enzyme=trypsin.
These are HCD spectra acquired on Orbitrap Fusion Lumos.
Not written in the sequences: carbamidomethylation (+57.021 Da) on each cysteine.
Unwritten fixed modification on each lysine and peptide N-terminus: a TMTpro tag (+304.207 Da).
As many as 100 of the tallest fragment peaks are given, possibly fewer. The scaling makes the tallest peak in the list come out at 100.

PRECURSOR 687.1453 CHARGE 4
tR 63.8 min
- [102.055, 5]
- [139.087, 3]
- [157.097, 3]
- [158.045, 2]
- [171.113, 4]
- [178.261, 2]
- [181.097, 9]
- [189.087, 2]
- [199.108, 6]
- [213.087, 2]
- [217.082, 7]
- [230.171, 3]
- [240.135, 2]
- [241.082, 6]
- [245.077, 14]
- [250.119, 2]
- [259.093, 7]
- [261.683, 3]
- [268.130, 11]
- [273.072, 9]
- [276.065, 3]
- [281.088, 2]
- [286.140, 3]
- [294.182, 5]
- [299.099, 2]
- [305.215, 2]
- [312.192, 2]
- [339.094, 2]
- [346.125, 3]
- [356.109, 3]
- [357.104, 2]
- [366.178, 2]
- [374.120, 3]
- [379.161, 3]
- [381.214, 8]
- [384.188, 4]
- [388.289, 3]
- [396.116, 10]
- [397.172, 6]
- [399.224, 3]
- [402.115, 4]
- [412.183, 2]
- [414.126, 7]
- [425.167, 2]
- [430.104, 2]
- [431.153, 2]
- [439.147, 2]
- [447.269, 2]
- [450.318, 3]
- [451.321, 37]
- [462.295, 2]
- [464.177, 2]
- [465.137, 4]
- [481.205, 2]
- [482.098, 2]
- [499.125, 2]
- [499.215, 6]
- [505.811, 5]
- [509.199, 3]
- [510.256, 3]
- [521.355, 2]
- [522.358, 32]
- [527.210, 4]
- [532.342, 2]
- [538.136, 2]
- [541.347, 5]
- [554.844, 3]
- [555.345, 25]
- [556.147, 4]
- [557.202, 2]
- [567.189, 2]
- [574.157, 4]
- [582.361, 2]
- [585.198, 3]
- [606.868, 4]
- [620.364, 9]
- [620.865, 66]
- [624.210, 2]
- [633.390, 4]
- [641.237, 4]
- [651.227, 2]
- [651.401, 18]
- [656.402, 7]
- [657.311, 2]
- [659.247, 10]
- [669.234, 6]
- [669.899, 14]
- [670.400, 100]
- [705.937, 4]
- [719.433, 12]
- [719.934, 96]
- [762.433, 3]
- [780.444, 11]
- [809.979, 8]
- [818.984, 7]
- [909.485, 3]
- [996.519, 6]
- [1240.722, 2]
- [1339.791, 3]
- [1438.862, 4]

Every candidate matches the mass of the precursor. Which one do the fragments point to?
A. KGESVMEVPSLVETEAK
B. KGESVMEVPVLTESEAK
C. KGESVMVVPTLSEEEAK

Option C: KGESVMVVPTLSEEEAK. Matched b and y ions stand at 9 for A, 9 for B and 17 for C.

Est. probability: 0.99
Peak labels:
670.400 b7^2+
719.934 b8^2+
620.865 b6^2+
451.321 y1
522.358 y2
555.345 b5^2+
651.401 y3
780.444 y4
181.097 PT-18 internal
809.979 b10-18^2+
818.984 b10^2+
217.082 ES internal
259.093 EE internal
996.519 y6
199.108 PT internal
241.082 EE-18 internal
294.182 PTL-18 internal
102.055 immonium E
505.811 b4^2+
171.113 PT-28 internal
633.390 y3-18
1438.862 b8
909.485 y5
762.433 y4-18
1339.791 b7
261.683 y2^2+
346.125 SEE internal
399.224 PTLS internal
305.215 cleaved tag
189.087 ES-28 internal
1240.722 b6
657.311 PTLSEE internal
462.295 b3^2+
312.192 PTL internal